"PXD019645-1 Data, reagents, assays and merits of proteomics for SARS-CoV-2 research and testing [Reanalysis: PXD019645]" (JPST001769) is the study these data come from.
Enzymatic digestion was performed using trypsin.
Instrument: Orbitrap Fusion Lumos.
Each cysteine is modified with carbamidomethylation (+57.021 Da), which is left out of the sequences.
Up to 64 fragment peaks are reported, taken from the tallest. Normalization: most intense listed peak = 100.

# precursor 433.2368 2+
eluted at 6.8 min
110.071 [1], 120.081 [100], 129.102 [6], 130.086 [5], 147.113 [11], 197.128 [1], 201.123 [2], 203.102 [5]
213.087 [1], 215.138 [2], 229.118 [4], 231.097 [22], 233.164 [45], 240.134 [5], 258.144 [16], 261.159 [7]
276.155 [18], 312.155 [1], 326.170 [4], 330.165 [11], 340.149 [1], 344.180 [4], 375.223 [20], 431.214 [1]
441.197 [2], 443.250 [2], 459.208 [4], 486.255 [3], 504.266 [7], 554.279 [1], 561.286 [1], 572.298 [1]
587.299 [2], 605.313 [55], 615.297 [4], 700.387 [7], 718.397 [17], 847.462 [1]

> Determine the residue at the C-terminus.
The residue is lysine (K).

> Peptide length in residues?
7 residues.

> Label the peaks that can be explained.
imm F: 120.08
y1-H2O: 129.10
y1-NH3: 130.09
y1: 147.11
IT-H2O internal: 197.13
EV-CO internal: 201.12
TE-CO internal: 203.10
TE-H2O internal: 213.09
IT internal: 215.14
EV internal: 229.12
TE internal: 231.10
a2: 233.16
y2-H2O: 258.14
b2: 261.16
y2: 276.16
TEV-H2O internal: 312.16
ITE-H2O internal: 326.17
TEV internal: 330.17
ITE internal: 344.18
y3: 375.22
ITEV internal: 443.25
TEVE internal: 459.21
y4-H2O: 486.26
y4: 504.27
y5-H2O: 587.30
y5: 605.31
y6-H2O: 700.39
y6: 718.40

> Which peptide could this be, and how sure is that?
FITEVEK
Chance of being right: 85%
Could also be: FLTEVEK (prob. 15%)

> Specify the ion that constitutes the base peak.
The peak at m/z 120.081 belongs to imm F, i.e. the immonium ion of phenylalanine.

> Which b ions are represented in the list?
b2.

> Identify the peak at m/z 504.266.
You are looking at y4 at m/z 504.266, which corresponds to the last 4 residues (EVEK), charge 1+.

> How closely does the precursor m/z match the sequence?
-0.3 ppm, based on a calculated m/z of 433.2369.